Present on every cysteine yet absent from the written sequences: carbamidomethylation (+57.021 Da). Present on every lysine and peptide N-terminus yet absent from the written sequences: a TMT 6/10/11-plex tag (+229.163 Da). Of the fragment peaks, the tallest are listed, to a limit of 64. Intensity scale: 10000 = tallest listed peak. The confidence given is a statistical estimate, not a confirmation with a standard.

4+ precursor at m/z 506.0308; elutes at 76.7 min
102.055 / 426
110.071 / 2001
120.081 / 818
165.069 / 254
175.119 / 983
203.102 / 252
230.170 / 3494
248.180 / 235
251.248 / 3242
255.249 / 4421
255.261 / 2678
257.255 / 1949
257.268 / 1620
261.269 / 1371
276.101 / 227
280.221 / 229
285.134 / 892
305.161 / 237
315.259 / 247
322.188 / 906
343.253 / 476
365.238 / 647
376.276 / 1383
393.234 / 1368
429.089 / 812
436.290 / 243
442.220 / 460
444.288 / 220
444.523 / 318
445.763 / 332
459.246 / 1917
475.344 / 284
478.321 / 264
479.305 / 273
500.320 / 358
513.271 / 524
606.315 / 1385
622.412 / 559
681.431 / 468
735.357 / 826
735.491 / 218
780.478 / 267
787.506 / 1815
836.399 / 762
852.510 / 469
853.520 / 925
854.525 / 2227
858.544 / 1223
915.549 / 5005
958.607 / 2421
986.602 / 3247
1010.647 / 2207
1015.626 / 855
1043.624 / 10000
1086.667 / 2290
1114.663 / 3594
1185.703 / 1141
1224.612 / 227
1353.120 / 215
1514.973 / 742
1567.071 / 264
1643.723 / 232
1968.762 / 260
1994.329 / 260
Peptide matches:
  KAEAGAGAATEFHFR [near certain, 99%]
Chemical formula: C85[13C]8H143N23[15N]2O25 | Precursor mass error: +2.2 ppm | Intensity explained: 52% | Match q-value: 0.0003 | Protein: Ribosomal protein S10 (A0A3Q2FWB5) | Residues: 140-154 | Neutral mass: 2020.094 Da | Order not fixed by the main ion series: K1-E3, G5-A6
Peak identities:
mz,ion
102.055,Imm-E
110.071,Imm-H
120.081,Imm-F
175.119,y1
230.170,whole tag
285.134,FH internal
305.161,y2-17
322.188,y2
442.220,y3-17
459.246,y3
606.315,y4
735.357,y5
787.506,b3
836.399,y6
858.544,b4
958.607,a6
986.602,b6
1015.626,a7
1043.624,b7
1086.667,a8
1114.663,b8
1185.703,b9

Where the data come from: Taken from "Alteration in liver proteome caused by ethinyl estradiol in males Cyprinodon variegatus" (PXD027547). Species sampled: Cyprinodon variegatus. Experimental condition: run type: fraction series; material: liver; sex: male; TMT mix: 5 ethinyl estradiol 100 ng/L pools and 5 solvent control (DMSO) pools; time: 7 days exposure. The digest was prepared with trypsin. MS used: LTQ Orbitrap Elite.